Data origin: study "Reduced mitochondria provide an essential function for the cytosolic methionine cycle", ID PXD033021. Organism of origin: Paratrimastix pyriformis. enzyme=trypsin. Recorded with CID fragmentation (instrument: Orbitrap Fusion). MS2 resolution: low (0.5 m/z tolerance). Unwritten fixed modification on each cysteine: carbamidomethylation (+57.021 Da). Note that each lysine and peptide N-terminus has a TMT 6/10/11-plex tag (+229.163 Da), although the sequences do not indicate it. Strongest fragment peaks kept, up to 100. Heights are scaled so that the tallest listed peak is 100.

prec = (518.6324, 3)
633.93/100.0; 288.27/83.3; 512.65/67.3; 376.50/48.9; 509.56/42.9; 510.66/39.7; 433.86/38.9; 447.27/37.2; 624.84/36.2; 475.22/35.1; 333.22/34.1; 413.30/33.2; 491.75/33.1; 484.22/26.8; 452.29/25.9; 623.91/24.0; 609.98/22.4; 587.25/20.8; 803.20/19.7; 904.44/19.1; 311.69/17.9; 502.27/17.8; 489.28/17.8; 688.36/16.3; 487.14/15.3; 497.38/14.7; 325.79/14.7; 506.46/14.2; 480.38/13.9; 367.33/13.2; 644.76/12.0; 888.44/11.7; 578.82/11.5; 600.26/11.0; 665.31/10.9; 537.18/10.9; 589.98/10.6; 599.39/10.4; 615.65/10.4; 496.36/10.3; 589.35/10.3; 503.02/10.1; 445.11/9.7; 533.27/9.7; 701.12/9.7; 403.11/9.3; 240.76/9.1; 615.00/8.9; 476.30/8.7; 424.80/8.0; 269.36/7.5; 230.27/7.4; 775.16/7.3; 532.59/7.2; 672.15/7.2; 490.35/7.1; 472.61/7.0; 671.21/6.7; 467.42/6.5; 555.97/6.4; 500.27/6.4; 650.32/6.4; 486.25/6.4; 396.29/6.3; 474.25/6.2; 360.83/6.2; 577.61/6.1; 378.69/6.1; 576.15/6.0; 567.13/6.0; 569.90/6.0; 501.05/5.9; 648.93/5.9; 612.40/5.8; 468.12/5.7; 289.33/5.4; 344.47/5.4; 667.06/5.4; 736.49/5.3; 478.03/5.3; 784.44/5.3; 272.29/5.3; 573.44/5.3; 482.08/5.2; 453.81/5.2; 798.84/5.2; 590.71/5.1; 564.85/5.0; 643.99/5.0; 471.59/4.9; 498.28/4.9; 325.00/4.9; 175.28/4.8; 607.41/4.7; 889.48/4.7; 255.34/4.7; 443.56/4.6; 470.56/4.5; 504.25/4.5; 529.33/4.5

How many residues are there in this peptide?
The peptide has 12 residues.

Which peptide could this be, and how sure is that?
IHGLTDTAIDLR
Match probability: 99%
Alternatives: none in contention

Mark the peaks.
288.27 y2, 403.11 y3, 587.25 y5, 688.36 y6, 803.20 y7, 904.44 y8, 509.56 y9²⁺, 480.38 b2, 240.76 b2²⁺, 537.18 b3, 650.32 b4, 325.79 b4²⁺, 376.50 b5²⁺, 433.86 b6²⁺, 484.22 b7²⁺, 633.93 b10²⁺, 475.22 b7-H2O²⁺, 624.84 b10-H2O²⁺, 452.29 a2, 512.65 p-H2O³⁺

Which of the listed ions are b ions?
b2, b3, b4, b5, b6, b7 and b10.